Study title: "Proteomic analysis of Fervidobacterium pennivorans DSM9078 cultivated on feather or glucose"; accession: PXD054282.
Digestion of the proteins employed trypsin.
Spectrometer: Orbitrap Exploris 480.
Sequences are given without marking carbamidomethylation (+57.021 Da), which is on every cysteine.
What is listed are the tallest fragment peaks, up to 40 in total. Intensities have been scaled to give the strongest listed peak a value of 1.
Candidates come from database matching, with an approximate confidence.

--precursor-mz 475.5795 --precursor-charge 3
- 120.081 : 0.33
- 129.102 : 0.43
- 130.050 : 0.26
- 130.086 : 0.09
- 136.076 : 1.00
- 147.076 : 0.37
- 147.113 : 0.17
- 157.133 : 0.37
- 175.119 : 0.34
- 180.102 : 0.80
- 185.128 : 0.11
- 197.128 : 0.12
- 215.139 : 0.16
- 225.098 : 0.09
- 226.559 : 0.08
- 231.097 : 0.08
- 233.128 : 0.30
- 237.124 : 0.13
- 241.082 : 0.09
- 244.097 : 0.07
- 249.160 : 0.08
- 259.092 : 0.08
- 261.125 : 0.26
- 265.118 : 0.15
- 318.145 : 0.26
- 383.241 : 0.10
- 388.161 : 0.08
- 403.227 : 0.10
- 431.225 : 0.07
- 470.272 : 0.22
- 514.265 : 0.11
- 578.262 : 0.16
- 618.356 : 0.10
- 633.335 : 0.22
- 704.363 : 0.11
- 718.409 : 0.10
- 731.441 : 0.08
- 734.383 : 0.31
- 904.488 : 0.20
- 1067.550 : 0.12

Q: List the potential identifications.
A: IM[Oxidation]PYGITYSHVK
Match probability: 99%
Also possible: none

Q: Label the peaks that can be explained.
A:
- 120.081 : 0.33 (unknown)
- 129.102 : 0.43 (y1-H2O)
- 130.050 : 0.26 (unknown)
- 130.086 : 0.09 (y1-NH3)
- 136.076 : 1.00 (imm Y)
- 147.076 : 0.37 (unknown)
- 147.113 : 0.17 (y1)
- 157.133 : 0.37 (unknown)
- 175.119 : 0.34 (unknown)
- 180.102 : 0.80 (unknown)
- 185.128 : 0.11 (unknown)
- 197.128 : 0.12 (b2-CH4SO)
- 215.139 : 0.16 (unknown)
- 225.098 : 0.09 (unknown)
- 226.559 : 0.08 (unknown)
- 231.097 : 0.08 (unknown)
- 233.128 : 0.30 (a2)
- 237.124 : 0.13 (unknown)
- 241.082 : 0.09 (unknown)
- 244.097 : 0.07 (unknown)
- 249.160 : 0.08 (unknown)
- 259.092 : 0.08 (unknown)
- 261.125 : 0.26 (b2)
- 265.118 : 0.15 (unknown)
- 318.145 : 0.26 (internal PYG)
- 383.241 : 0.10 (y3)
- 388.161 : 0.08 (internal YSH)
- 403.227 : 0.10 (unknown)
- 431.225 : 0.07 (internal PYGI)
- 470.272 : 0.22 (y4)
- 514.265 : 0.11 (b5-CH4SO)
- 578.262 : 0.16 (b5)
- 618.356 : 0.10 (unknown)
- 633.335 : 0.22 (y5)
- 704.363 : 0.11 (unknown)
- 718.409 : 0.10 (unknown)
- 731.441 : 0.08 (unknown)
- 734.383 : 0.31 (y6)
- 904.488 : 0.20 (y8)
- 1067.550 : 0.12 (y9)

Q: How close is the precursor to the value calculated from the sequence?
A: Calculation gives m/z 475.5796, hence an error of -0.2 ppm.

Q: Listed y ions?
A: y1, y3, y4, y5, y6, y8 and y9.

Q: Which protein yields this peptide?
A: NADH:ubiquinone oxidoreductase, NADH-binding (51 kD) subunit (Ferpe_0861, H9UBT2), residues 97 to 108.